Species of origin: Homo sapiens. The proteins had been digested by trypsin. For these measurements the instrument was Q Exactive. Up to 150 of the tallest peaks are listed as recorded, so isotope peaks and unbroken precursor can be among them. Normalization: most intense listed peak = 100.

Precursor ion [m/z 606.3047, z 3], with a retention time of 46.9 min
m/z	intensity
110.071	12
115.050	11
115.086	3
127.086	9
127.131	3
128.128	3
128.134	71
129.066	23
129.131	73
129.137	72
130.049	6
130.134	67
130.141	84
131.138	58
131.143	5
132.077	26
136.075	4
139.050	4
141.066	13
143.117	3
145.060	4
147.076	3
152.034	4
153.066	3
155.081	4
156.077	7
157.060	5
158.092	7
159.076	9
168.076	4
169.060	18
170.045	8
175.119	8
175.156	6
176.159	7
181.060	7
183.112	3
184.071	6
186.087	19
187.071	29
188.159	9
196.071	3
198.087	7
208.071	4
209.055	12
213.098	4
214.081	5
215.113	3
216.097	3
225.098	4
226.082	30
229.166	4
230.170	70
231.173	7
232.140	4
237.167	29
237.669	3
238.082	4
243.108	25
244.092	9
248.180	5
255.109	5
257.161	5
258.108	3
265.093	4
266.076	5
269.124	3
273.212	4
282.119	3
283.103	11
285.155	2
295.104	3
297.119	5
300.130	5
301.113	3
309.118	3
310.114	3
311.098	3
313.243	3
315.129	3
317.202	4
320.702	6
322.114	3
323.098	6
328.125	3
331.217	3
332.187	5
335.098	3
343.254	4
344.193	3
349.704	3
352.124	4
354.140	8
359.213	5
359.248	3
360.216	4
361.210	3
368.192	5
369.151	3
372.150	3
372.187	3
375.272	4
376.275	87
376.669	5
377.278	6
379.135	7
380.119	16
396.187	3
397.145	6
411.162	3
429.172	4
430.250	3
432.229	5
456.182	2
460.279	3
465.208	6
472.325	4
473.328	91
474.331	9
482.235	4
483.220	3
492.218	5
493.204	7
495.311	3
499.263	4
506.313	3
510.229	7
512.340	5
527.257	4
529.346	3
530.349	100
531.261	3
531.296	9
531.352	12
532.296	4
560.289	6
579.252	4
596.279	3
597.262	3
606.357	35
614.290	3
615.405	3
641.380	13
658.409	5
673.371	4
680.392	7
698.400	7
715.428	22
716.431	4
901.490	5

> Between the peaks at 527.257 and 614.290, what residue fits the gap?
With a residue mass of 87.032, serine (S) matches the gap of 87.033.

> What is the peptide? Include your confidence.
NQGGGLSSSGAGEGQGPK[TMT6plex]
ID confidence: 99%

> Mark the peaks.
115.050 (internal-GG) | 127.086 (internal-GP-CO) | 127.131 (reporter ion) | 128.128 (reporter ion) | 128.134 (reporter ion) | 129.066 (internal-GA) | 129.131 (reporter ion) | 129.137 (reporter ion) | 130.134 (reporter ion) | 130.141 (reporter ion) | 131.138 (reporter ion) | 131.143 (reporter ion) | 145.060 (internal-SG) | 155.081 (internal-GP) | 158.092 (internal-QG-CO) | 159.076 (internal-GE-CO) | 169.060 (internal-GE-H2O) | 186.087 (internal-QG) | 187.071 (internal-GE) | 198.087 (internal-SGA-H2O) | 215.113 (a2) | 216.097 (internal-SGA) | 225.098 (b2-H2O) | 226.082 (b2-NH3) | 230.170 (whole tag) | 231.173 (whole tag M+1) | 237.167 (y2^2+) | 237.669 (y2^2+ M+1) | 243.108 (b2) | 244.092 (internal-GEG) | 258.108 (internal-AGE) | 282.119 (b3-H2O) | 283.103 (b3-NH3) | 285.155 (internal-GGGL) | 297.119 (internal-EGQ-H2O) | 300.130 (b3) | 315.129 (internal-EGQ) | 349.704 (y5-NH3^2+) | 359.248 (y1-NH3) | 372.150 (internal-GEGQ) | 376.275 (y1) | 377.278 (y1 M+1) | 397.145 (b5-NH3) | 473.328 (y2) | 474.331 (y2 M+1) | 499.263 (a6) | 510.229 (b6-NH3) | 512.340 (y3-H2O) | 527.257 (b6) | 530.349 (y3) | 531.352 (y3 M+1) | 596.279 (b7-H2O) | 597.262 (b7-NH3) | 614.290 (b7) | 641.380 (y4-NH3) | 658.409 (y4) | 698.400 (y5-NH3) | 715.428 (y5) | 716.431 (y5 M+1) | 901.490 (y7)